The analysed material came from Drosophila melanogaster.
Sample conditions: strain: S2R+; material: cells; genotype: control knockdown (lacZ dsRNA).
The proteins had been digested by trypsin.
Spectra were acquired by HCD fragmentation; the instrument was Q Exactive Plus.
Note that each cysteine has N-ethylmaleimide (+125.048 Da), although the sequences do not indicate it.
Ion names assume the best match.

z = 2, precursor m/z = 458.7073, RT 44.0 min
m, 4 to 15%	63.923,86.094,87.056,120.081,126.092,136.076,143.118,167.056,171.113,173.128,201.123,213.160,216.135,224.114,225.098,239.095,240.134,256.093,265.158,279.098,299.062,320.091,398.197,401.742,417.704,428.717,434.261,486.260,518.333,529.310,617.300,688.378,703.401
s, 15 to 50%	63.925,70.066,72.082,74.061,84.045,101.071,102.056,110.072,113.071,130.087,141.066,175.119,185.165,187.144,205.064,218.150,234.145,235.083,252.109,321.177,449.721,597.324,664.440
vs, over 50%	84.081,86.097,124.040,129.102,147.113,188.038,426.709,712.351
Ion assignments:
ion	m/z
K-NH3 immonium	84.081
L/I immonium	86.097
y1-H2O	129.102
y1-NH3	130.087
Y immonium	136.076
b2-CH4SO	141.066
y1	147.113
b2	205.064
y2-H2O	216.135
y2	234.145
b3-CH4SO	256.093
b3	320.091
y3	321.177
prec-CH4SO(2+)	426.709
y4	434.261
y5	597.324
y6	712.351
Likeliest peptide: GM(+15.99)DYLSSK, probability 0.99
PTMs: oxidation on M2
Molecular formula: C38H61N9O15S
Error: -0.8 ppm
Matched intensity: 45%
Backbone bonds with an ion: 6 of 7
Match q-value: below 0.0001
Measured neutral mass: 915.400 Da
Residues whose order the peaks leave open: G1-M2